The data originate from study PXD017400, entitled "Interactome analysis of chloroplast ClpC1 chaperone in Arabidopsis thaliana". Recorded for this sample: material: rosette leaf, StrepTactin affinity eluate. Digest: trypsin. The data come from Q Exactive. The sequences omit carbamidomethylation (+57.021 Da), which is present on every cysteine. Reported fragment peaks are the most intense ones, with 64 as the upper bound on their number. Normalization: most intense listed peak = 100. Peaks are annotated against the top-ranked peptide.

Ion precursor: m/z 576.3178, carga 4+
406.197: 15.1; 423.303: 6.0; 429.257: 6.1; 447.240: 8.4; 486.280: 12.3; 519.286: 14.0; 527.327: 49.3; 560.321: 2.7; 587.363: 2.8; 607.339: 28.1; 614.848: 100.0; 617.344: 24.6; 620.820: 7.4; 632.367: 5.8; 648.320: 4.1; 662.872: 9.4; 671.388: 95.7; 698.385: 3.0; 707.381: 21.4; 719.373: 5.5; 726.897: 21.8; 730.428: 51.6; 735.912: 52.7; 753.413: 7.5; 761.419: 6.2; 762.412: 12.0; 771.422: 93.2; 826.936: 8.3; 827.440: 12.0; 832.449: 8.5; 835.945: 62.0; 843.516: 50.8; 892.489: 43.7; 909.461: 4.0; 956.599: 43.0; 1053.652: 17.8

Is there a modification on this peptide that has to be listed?
None to report.

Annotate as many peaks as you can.
b3: 406.197
y7(2+): 429.257
b4: 519.286
y5: 587.363
y10(2+): 614.848
b5: 632.367
y11-17(2+): 662.872
y11(2+): 671.388
b18(3+): 719.373
y12-18(2+): 726.897
y12(2+): 735.912
b6: 761.419
y13-18(2+): 762.412
y13(2+): 771.422
y14-18(2+): 826.936
y14-17(2+): 827.440
b7: 832.449
y14(2+): 835.945
y15(2+): 892.489

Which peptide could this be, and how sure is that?
1. YIELLEAEIEELNRQVGRK (very strong, 99%)
Probable second peptide in the scan: VPLILGIWGGK/2 at m/z 576.86, with y4 447.240, y5 560.321, y6 617.344, y7 730.428, y8 843.516, y9 956.599, y10 1053.652